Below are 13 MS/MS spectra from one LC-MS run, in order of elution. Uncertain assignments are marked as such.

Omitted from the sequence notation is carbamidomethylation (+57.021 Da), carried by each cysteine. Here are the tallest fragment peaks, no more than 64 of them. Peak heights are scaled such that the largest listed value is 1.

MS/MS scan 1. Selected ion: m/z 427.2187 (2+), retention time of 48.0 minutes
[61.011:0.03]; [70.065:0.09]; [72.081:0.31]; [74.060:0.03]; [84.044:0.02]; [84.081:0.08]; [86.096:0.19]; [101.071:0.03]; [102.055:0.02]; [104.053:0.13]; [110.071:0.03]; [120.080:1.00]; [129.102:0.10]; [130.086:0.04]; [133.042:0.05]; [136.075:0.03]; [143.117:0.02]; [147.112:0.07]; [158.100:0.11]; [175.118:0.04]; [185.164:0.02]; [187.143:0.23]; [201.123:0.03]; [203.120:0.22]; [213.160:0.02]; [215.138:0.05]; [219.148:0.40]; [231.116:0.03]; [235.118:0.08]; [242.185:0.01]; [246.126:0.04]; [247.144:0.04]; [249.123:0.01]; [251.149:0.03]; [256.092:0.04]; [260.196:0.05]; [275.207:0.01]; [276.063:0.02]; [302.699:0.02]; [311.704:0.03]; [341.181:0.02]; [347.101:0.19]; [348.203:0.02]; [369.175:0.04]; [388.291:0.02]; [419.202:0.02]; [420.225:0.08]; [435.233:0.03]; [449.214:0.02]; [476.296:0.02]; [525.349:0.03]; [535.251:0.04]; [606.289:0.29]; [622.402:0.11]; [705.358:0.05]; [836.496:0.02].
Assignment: FVADCIK at M+1
ID confidence: near certain
Matched intensity: 63% | Protein match: Mitochondria-eating protein C-terminal domain-containing protein (MEDL_22146, A0A8S3RSP8)
Peak annotations: 147.112 is y1 +K, 260.196 is y2 +I, 420.225 is y3 +C, 535.251 is y4 +D, 606.289 is y5 +A, 705.358 is y6 +V, 247.144 is b2 +FV, 129.102 is y1-H2O, 130.086 is y1-NH3, 242.185 is y2-H2O, 219.148 is a2, 276.063 is internal DC, 347.101 is internal ADC, 72.081 is imm. V, 84.081 is imm. K-NH3, 86.096 is imm. L/I, 120.080 is imm. F, 133.042 is imm. C(cam)

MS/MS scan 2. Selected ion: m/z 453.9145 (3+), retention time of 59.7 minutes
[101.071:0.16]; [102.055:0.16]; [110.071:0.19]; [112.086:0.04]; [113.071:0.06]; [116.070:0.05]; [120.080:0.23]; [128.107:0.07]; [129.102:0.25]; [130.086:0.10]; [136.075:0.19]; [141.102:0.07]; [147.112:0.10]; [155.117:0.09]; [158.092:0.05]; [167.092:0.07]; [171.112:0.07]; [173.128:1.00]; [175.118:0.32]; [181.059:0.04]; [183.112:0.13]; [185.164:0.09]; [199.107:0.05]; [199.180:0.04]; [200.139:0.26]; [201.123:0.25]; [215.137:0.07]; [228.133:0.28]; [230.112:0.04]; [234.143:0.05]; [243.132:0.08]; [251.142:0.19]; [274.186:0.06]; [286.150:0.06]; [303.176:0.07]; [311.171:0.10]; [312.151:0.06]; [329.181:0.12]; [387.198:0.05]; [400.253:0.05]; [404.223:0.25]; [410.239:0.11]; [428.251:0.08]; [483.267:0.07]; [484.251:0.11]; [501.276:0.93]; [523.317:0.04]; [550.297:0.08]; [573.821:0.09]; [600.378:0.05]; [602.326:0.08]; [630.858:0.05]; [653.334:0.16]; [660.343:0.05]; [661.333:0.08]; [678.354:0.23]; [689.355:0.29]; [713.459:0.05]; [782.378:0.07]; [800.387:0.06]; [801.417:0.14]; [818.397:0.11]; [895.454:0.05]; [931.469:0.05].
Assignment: TVAGVLESTPTQR at M+1
ID confidence: near certain
Matched intensity: 63% | Protein match: LIM zinc-binding domain-containing protein (MEDL_68102, A0A8S3VFX6)
Peak annotations: 175.118 is y1 +R, 303.176 is y2 +Q, 404.223 is y3 +T, 501.276 is y4 +P, 251.142 is y4 2+, 602.326 is y5 +T, 689.355 is y6 +S, 818.397 is y7 +E, 201.123 is b2 +TV, 329.181 is b4 +AG, 428.251 is b5 +V, 158.092 is y1-NH3, 286.150 is y2-NH3, 387.198 is y3-NH3, 483.267 is y4-H2O, 484.251 is y4-NH3, 800.387 is y7-H2O, 183.112 is b2-H2O, 311.171 is b4-H2O, 410.239 is b5-H2O, 523.317 is b6-H2O, 173.128 is a2, 400.253 is a5, 171.112 is internal VA, 199.107 is internal TP, 215.137 is internal LE-CO, 228.133 is internal VAG, 230.112 is internal TQ, 243.132 is internal LE, 101.071 is imm. Q, 102.055 is imm. E, 112.086 is imm. R-NH3

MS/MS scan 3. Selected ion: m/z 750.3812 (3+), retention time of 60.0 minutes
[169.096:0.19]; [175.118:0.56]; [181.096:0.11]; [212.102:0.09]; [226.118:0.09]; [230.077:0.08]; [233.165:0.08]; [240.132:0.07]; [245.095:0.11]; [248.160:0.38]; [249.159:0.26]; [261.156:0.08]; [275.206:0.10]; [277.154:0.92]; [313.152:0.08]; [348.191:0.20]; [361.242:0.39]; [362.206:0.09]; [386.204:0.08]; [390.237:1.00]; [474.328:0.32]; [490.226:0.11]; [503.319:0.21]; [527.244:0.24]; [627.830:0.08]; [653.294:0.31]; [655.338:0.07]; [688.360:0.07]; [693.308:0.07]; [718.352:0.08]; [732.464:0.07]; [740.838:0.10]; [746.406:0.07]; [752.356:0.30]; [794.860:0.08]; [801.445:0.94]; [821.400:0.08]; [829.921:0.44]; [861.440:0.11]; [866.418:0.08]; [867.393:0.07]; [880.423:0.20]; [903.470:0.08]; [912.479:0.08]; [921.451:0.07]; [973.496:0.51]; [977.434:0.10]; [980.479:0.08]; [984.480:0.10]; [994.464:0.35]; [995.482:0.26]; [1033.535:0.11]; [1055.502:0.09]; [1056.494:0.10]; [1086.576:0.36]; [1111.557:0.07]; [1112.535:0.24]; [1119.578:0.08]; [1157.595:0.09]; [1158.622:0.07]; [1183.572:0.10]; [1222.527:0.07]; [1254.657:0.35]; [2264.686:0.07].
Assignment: M(+15.99)KDVYVQNPALGDPNSLDKK at M+1
ID confidence: near certain
Matched intensity: 47% | Protein match: FNBP1 (MEDL_18823, A0A8S3R946)
Peak annotations: 275.206 is y2 +KK, 390.237 is y3 +D, 503.319 is y4 +L, 801.445 is y7 +PNS, 973.496 is y9 +GD, 1086.576 is y10 +L, 1157.595 is y11 +A, 1254.657 is y12 +P, 627.830 is y12 2+, 490.226 is b4, 653.294 is b5 +Y, 752.356 is b6 +V, 880.423 is b7 +Q, 994.464 is b8 +N, 688.360 is b6-CH4SO, 977.434 is b8-NH3, 921.451 is b17-NH3 2+, 169.096 is internal PA, 212.102 is internal NP, 362.206 is internal VYV, 527.244 is internal PNSLD, 655.338 is internal PNSLDK

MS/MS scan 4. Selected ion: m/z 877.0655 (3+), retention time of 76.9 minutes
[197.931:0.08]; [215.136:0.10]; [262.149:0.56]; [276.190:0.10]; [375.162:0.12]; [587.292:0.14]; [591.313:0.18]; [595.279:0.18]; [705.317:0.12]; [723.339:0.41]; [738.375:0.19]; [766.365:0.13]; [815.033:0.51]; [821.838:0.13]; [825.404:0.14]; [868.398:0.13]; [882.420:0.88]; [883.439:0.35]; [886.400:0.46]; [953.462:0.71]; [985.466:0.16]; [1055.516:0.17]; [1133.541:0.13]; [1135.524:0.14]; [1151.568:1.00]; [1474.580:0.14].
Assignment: EIHNTQYVACM(+15.99)NPTAGSFTIDSR at M+1
ID confidence: very likely
Matched intensity: 67%
Peak annotations: 262.149 is y2 +SR, 738.375 is y6, 825.404 is y7 +S, 882.420 is y8 +G, 953.462 is y9 +A, 1151.568 is y11 +PT, 595.279 is b5, 723.339 is b6 +Q, 886.400 is b7 +Y, 985.466 is b8 +V, 1133.541 is y11-H2O, 215.136 is a2

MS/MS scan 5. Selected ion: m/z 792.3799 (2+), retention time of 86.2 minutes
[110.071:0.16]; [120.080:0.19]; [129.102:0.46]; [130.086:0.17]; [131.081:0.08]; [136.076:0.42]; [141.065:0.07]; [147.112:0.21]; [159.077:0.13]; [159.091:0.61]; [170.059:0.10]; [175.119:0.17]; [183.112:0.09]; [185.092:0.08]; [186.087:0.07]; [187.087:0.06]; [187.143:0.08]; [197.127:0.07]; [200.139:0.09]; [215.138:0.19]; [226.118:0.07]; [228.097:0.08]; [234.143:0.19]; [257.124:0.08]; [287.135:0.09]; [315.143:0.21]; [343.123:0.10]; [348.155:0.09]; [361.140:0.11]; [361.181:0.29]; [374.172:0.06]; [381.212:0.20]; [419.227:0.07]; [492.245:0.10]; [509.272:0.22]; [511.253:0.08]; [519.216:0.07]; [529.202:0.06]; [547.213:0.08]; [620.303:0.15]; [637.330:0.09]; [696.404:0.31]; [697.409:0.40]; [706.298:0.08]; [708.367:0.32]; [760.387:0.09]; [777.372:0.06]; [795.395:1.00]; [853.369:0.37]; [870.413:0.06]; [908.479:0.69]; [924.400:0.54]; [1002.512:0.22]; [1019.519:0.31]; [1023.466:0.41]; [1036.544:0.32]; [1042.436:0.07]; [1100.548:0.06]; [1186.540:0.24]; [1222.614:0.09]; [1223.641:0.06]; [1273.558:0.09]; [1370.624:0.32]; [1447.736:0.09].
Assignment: GTSDWQLSAQQFSK at M+1
ID confidence: near certain
Matched intensity: 53% | Protein match: NRCAM (MEDL_4160, A0A8S3Q1P9)
Peak annotations: 147.112 is y1 +K, 234.143 is y2 +S, 381.212 is y3 +F, 509.272 is y4 +Q, 637.330 is y5 +Q, 708.367 is y6 +A, 795.395 is y7 +S, 908.479 is y8 +L, 1036.544 is y9 +Q, 1222.614 is y10 +W, 159.077 is b2 +GT, 361.140 is b4 +SD, 547.213 is b5 +W, 129.102 is y1-H2O, 130.086 is y1-NH3, 492.245 is y4-NH3, 620.303 is y5-NH3, 1019.519 is y9-NH3, 141.065 is b2-H2O, 228.097 is b3-H2O, 343.123 is b4-H2O, 529.202 is b5-H2O, 131.081 is a2, 519.216 is a5, 257.124 is internal QQ, 287.135 is internal SAQ, 315.143 is internal WQ, 120.080 is imm. F, 159.091 is imm. W

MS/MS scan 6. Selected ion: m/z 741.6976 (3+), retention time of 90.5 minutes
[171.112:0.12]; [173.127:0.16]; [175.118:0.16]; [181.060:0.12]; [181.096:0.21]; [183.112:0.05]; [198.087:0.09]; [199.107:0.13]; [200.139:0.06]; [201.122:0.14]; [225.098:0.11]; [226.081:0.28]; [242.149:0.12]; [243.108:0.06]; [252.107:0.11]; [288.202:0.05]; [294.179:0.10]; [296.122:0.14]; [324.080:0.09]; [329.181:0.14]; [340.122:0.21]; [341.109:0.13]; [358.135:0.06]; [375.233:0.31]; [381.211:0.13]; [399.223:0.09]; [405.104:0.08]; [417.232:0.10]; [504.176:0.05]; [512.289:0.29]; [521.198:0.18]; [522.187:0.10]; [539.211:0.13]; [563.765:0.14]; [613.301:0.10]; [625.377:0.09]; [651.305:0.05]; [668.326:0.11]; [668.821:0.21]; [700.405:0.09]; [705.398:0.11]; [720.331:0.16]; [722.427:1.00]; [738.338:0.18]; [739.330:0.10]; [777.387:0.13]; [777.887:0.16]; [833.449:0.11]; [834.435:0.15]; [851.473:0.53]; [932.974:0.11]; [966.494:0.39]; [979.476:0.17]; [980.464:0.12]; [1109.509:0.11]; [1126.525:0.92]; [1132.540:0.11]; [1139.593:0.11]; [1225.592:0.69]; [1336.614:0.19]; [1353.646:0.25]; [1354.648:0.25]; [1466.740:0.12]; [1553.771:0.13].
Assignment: QNDPTLSLQVCDEPLHSIR at M+1
ID confidence: near certain
Matched intensity: 85% | Protein match: DNAI2 (MEDL_60548, A0A8S3V3F2)
Peak annotations: 175.118 is y1 +R, 288.202 is y2 +I, 375.233 is y3 +S, 512.289 is y4 +H, 625.377 is y5 +L, 722.427 is y6 +P, 851.473 is y7 +E, 966.494 is y8 +D, 1126.525 is y9 +C, 563.765 is y9 2+, 1225.592 is y10 +V, 613.301 is y10 2+, 1353.646 is y11 +Q, 1466.740 is y12 +L, 1553.771 is y13 +S, 777.387 is y13 2+, 932.974 is y16 2+ +PTL, 243.108 is b2 +QN, 358.135 is b3 +D, 705.398 is y6-NH3, 834.435 is y7-NH3, 417.232 is y7-H2O 2+, 1109.509 is y9-NH3, 1336.614 is y11-NH3, 668.326 is y11-H2O 2+, 668.821 is y11-NH3 2+, 225.098 is b2-H2O, 226.081 is b2-NH3, 340.122 is b3-H2O, 341.109 is b3-NH3, 539.211 is b5-NH3, 651.305 is b6-H2O, 738.338 is b7-H2O, 739.330 is b7-NH3, 979.476 is b9-H2O, 980.464 is b9-NH3, 171.112 is internal PT-CO, 173.127 is internal LS-CO, 181.096 is internal PT-H2O, 183.112 is internal LS-H2O, 199.107 is internal PT, 201.122 is internal LS, 242.149 is internal LQ, 329.181 is internal SLQ, 399.223 is internal PTLS, 405.104 is internal CDE, 504.176 is internal VCDE, 777.887 is y13 2+ 13C, 1354.648 is y11 13C

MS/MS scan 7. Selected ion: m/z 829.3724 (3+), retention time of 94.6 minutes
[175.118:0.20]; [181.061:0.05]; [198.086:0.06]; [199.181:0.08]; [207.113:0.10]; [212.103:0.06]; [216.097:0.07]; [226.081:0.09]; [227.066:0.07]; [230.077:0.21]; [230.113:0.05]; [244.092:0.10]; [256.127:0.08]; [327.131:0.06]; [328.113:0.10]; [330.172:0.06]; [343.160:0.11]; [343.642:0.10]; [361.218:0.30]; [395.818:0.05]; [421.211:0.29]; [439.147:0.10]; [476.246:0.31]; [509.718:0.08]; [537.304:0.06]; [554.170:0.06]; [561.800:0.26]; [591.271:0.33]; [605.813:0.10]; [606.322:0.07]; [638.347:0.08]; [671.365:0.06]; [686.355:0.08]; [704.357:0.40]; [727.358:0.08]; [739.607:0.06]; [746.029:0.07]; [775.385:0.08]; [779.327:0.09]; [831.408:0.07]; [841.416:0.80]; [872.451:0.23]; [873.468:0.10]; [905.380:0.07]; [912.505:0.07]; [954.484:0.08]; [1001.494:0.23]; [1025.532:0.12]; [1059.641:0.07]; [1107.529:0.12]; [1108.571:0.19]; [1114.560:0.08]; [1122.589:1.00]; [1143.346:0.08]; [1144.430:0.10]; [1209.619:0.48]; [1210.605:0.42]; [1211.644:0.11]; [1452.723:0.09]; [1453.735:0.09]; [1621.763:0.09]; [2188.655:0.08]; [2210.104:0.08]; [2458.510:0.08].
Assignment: QDTEDGGNANGWSPTIHLDDSVR at M+2
ID confidence: toss-up
Lower-ranked matches: QDTEDGGNAN(+0.98)GWSPTIHLDDSVR at M+1 (long shot); QDTEDGGN(+0.98)ANGWSPTIHLDDSVR at M+1 (long shot)
Either deamidation, or the instrument picked a heavier isotope.
Protein match: MACPF domain-containing protein (MEDL_42366, A0A8S3TEP1)
Peak annotations, taking the likeliest candidate: 175.118 is y1 +R, 361.218 is y3 +SV, 476.246 is y4 +D, 591.271 is y5 +D, 704.357 is y6 +L, 841.416 is y7 +H, 421.211 is y7 2+, 244.092 is b2 +QD, 230.113 is y4-NH3 2+, 226.081 is b2-H2O, 227.066 is b2-NH3, 327.131 is b3-H2O, 328.113 is b3-NH3, 216.097 is a2, 230.077 is internal DGG

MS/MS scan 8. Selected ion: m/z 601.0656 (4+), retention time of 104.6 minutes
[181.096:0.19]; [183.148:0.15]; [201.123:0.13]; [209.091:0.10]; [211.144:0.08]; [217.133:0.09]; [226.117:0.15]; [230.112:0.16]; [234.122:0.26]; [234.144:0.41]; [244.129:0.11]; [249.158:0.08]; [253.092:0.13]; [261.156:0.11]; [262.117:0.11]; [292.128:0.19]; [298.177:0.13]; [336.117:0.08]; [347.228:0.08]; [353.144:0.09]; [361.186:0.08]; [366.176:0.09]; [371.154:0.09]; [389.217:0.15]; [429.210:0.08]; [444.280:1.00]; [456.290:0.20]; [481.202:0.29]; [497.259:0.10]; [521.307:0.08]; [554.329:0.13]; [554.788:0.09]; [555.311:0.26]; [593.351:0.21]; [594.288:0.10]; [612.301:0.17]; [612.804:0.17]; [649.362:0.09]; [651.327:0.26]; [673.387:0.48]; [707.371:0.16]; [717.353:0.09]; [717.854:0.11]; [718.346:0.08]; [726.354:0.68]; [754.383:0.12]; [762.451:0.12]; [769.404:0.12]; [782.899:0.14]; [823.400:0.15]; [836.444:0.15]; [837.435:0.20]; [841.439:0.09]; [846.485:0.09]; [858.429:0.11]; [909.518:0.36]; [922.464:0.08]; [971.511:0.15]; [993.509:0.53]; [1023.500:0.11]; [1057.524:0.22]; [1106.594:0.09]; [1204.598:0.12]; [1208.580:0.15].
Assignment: DKGQTSQLIHDIDLYTQPISK at M+1
ID confidence: near certain
Matched intensity: 46% | Protein match: Protein odr-4 homolog (MEDL_40987, A0A8S3TBL0)
Peak annotations: 234.144 is y2 +SK, 347.228 is y3 +I, 444.280 is y4 +P, 673.387 is y6 +TQ, 836.444 is y7 +Y, 244.129 is b2 +DK, 429.210 is b4 +GQ, 858.429 is b8, 971.511 is b9 +I, 554.788 is b10 2+ +H, 612.301 is b11 2+ +D, 726.354 is b13 2+ +ID, 782.899 is b14 2+ +L, 554.329 is y5-H2O, 555.311 is y5-NH3, 226.117 is b2-H2O, 717.353 is b13-H2O 2+, 717.854 is b13-NH3 2+, 298.177 is internal PIS, 366.176 is internal IHD, 481.202 is internal HDID, 612.804 is b11 2+ 13C

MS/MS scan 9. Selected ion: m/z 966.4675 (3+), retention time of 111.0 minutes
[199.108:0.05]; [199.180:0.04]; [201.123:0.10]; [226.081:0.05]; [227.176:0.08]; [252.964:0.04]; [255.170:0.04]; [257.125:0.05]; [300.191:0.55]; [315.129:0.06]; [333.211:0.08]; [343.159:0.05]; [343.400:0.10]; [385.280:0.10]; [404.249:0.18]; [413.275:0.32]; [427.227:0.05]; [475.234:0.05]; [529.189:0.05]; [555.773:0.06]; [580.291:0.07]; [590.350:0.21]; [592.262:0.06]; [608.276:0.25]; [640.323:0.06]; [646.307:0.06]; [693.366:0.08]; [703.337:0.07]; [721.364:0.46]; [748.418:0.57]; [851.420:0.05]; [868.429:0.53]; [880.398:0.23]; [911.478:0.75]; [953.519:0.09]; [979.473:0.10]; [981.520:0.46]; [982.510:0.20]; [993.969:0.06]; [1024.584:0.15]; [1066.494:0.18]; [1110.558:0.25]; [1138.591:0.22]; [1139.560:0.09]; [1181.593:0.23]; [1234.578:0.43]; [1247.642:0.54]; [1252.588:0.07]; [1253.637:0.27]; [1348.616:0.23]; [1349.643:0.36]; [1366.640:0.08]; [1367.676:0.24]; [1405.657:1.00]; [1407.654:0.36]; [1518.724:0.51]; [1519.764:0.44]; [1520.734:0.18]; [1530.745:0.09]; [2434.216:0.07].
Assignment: DIQNHLFIEAGQ(+0.98)YNDNLYGTSVASVK
ID confidence: very likely
Precursor mass error: -2.5 ppm | Matched intensity: 50% | Protein match: DLG1 (MEDL_20733, A0A8S3RHZ5)
Peak annotations: 333.211 is y3 +SVK, 404.249 is y4 +A, 590.350 is y6 +SV, 748.418 is y8 +GT, 911.478 is y9 +Y, 1024.584 is y10 +L, 1138.591 is y11 +N, 1253.637 is y12 +D, 608.276 is b5, 721.364 is b6 +L, 868.429 is b7 +F, 981.520 is b8 +I, 1110.558 is b9 +E, 555.773 is b9 2+, 1181.593 is b10 +A, 1367.676 is b12 +GQ(+0.98), 1530.745 is b13 +Y, 880.398 is b15 2+ +ND, 993.969 is b17 2+ +NL, 851.420 is b7-NH3, 1349.643 is b12-H2O, 1066.494 is b18-H2O 2+, 201.123 is a2, 693.366 is a6, 953.519 is a8, 343.159 is internal DNL

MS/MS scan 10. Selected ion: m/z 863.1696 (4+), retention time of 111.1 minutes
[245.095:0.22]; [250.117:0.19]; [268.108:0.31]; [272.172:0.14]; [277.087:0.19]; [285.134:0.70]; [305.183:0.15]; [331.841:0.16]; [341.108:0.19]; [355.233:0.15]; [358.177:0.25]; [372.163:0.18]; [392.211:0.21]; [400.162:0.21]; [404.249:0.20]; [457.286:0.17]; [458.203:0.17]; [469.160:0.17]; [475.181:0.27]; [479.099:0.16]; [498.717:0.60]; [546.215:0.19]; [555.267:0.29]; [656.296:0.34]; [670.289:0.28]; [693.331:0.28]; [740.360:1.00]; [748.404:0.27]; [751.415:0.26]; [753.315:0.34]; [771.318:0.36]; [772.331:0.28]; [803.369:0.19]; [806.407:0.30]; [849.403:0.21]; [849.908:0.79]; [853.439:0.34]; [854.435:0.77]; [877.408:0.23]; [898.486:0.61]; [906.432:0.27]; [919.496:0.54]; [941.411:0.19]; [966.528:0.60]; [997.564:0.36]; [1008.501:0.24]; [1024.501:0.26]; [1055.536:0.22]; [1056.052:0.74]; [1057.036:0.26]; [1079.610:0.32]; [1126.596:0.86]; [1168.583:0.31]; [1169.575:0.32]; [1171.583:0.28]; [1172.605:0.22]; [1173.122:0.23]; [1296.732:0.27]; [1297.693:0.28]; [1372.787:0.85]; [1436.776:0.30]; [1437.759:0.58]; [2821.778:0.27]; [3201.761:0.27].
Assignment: FHDFHSPQLDDPDFDAKPM(+15.99)ILLIGQYSTGK at M+1
ID confidence: very likely
Matched intensity: 40% | Protein match: EHD1 (MEDL_68841, A0A8S3VHX9)
Peak annotations: 305.183 is y3 +TGK, 392.211 is y4 +S, 555.267 is y5 +Y, 740.360 is y7 +GQ, 853.439 is y8 +I, 966.528 is y9 +L, 1079.610 is y10 +L, 1436.776 is y13 +PM(+15.99)I, 1055.536 is y19 2+, 285.134 is b2 +FH, 400.162 is b3 +D, 771.318 is b6 +FHS, 498.717 is b8 2+ +PQ, 670.289 is b11 2+ +LDD, 1372.787 is y13-CH4SO, 753.315 is b6-H2O, 372.163 is a3, 358.177 is internal PM(+15.99)I, 475.181 is internal DPDF, 546.215 is internal PDFDA, 854.435 is y8 13C

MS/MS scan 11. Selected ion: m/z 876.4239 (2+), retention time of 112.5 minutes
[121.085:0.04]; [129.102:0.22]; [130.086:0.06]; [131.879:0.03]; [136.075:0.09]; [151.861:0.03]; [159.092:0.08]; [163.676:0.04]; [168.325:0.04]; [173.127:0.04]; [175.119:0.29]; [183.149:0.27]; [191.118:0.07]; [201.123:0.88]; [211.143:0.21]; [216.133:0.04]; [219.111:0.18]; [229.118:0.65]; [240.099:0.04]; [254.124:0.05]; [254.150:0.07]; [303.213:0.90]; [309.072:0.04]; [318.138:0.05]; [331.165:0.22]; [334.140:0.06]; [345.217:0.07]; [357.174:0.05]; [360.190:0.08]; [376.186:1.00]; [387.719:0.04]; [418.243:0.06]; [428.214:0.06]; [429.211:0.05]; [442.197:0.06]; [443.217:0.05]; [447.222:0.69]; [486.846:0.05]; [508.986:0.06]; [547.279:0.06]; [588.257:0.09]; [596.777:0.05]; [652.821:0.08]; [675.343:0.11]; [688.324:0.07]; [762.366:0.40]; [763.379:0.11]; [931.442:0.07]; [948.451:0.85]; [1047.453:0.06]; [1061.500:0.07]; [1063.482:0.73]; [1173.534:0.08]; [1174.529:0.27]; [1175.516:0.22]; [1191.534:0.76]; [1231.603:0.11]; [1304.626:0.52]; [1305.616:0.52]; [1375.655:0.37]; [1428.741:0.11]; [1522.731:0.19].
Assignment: DIFALQDWSQEDKR at M+1
ID confidence: near certain
Matched intensity: 74%
Peak annotations: 175.119 is y1 +R, 303.213 is y2 +K, 418.243 is y3 +D, 547.279 is y4 +E, 675.343 is y5 +Q, 762.366 is y6 +S, 948.451 is y7 +W, 1063.482 is y8 +D, 1191.534 is y9 +Q, 1304.626 is y10 +L, 652.821 is y10 2+, 1375.655 is y11 +A, 688.324 is y11 2+, 1522.731 is y12 +F, 229.118 is b2 +DI, 376.186 is b3 +F, 447.222 is b4 +A, 931.442 is y7-NH3, 1173.534 is y9-H2O, 1174.529 is y9-NH3, 429.211 is b4-H2O, 201.123 is a2, 191.118 is internal FA-CO, 219.111 is internal FA, 357.174 is internal LQD, 428.214 is internal ALQD, 159.092 is imm. W

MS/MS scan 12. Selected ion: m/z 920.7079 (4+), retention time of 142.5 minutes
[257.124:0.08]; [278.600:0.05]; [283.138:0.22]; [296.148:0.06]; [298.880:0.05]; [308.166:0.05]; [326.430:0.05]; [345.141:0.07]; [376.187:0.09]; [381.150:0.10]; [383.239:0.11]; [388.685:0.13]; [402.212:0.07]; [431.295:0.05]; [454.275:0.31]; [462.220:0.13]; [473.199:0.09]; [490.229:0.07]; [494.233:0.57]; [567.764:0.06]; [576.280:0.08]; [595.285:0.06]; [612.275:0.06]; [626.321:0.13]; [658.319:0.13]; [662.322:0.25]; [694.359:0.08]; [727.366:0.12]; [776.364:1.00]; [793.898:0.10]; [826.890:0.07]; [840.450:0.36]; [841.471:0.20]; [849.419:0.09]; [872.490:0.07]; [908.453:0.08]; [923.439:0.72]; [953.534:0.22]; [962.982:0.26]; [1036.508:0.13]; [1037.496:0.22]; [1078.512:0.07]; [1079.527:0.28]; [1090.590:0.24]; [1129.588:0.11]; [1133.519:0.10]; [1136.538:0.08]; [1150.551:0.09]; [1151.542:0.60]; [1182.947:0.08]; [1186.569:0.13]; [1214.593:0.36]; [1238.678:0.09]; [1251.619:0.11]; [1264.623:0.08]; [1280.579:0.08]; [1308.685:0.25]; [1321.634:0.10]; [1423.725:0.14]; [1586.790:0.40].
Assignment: LHGGEPANFLDVGGGVSEQQVYDAFHLLTGDAHVK at M+2
ID confidence: near certain
Matched intensity: 81% | Protein match: Succinate--CoA ligase [GDP-forming] subunit beta, mitochondrial (MEDL_56265, A0A8S3UPA7)
Peak annotations: 383.239 is y3 +HVK, 454.275 is y4 +A, 626.321 is y6 +GD, 727.366 is y7 +T, 840.450 is y8 +L, 953.534 is y9 +L, 1090.590 is y10 +H, 1308.685 is y12 +AF, 1423.725 is y13 +D, 1586.790 is y14 +Y, 793.898 is y14 2+, 1079.527 is y19 2+, 1214.593 is y23 2+, 1321.634 is y25 2+ +DV, 308.166 is b3 +LHG, 494.233 is b5 +GE, 296.148 is b6 2+ +P, 662.322 is b7 +A, 776.364 is b8 +N, 388.685 is b8 2+, 923.439 is b9 +F, 462.220 is b9 2+, 1036.508 is b10 +L, 1151.542 is b11 +D, 576.280 is b11 2+, 962.982 is y17-NH3 2+, 1133.519 is b11-H2O, 567.764 is b11-NH3 2+, 1037.496 is b21-H2O 2+, 257.124 is internal QQ, 283.138 is internal PAN, 345.141 is internal SEQ, 376.187 is internal FLD, 381.150 is internal HGGE, 473.199 is internal SEQQ, 490.229 is internal NFLD, 658.319 is internal PANFLD

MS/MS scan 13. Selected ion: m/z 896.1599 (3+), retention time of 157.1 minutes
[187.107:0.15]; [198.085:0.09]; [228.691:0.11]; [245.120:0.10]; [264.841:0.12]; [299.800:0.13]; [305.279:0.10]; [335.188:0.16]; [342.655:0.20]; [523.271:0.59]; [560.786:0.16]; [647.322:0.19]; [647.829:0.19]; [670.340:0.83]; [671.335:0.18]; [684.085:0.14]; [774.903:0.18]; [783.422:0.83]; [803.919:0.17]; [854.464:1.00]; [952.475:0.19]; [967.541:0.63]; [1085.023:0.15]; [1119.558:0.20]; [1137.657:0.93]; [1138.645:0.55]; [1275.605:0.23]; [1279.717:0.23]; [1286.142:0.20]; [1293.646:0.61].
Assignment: SVGPTFNYLASVGLAAGLLALFSTSTK at M+1
ID confidence: very likely
Matched intensity: 65% | Protein match: Translocon-associated protein subunit gamma (MEDL_4920, A0A8S3Q549)
Peak annotations: 335.188 is y3 +STK, 523.271 is y5 +ST, 670.340 is y6 +F, 783.422 is y7 +L, 854.464 is y8 +A, 967.541 is y9 +L, 1137.657 is y11 +GL, 1279.717 is y13 +AA, 187.107 is b2 +SV, 1293.646 is b13, 1119.558 is b11-H2O

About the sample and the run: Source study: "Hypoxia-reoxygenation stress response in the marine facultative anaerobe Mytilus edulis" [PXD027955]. Organism(s): Mytilus edulis. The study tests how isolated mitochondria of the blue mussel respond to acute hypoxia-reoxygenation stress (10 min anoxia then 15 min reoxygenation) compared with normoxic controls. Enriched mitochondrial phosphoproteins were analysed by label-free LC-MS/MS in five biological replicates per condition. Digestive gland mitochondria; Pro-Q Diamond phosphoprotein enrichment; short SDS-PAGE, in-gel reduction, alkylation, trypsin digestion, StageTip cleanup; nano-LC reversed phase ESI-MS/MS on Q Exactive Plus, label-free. Sample conditions: material: digestive gland mitochondria; extract: phosphoprotein enrichment; treatment: hypoxia-reoxygenation (10 min anoxia, 15 min reoxygenation). The proteins underwent trypsin digestion.